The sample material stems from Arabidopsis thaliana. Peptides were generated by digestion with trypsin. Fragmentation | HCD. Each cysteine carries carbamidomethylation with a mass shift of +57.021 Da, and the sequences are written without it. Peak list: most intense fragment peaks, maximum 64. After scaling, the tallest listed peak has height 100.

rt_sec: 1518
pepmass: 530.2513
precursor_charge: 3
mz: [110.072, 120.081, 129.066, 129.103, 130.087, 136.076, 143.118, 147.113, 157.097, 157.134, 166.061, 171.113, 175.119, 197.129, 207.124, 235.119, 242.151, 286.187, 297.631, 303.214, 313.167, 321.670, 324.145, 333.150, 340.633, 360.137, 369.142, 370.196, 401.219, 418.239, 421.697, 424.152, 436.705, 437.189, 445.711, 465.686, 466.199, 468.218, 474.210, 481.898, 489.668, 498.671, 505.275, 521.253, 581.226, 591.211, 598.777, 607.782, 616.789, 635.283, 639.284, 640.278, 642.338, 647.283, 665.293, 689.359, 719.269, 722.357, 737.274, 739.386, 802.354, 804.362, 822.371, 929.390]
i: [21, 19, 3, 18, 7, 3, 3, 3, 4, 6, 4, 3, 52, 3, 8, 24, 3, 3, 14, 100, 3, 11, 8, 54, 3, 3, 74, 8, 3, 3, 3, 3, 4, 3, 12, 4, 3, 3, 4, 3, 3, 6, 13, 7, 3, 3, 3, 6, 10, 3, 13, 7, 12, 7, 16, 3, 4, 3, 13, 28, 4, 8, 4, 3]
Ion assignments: {"H immonium": 110.072, "b2": 129.066, "internal GL-CO": 143.118, "internal GL": 171.113, "y1": 175.119, "internal PH-CO": 207.124, "internal PH": 235.119, "b3": 242.151, "y2-NH3": 286.187, "y2": 303.214, "y5(2+)": 321.670, "y6(2+)": 370.196, "y3-NH3": 401.219, "y3": 418.239, "internal HSDK": 468.218, "y4": 505.275, "y11-H2O(2+)": 607.782, "y11(2+)": 616.789, "y5": 642.338, "y12-H2O(2+)": 665.293, "b8-H2O": 719.269, "y6-NH3": 722.357, "b8": 737.274, "y6": 739.386}
Interpretation: GALDGGLDIPHSDKR, carrying a calcium ion in place of two protons (+37.947 Da) at an undetermined site, probability 0.90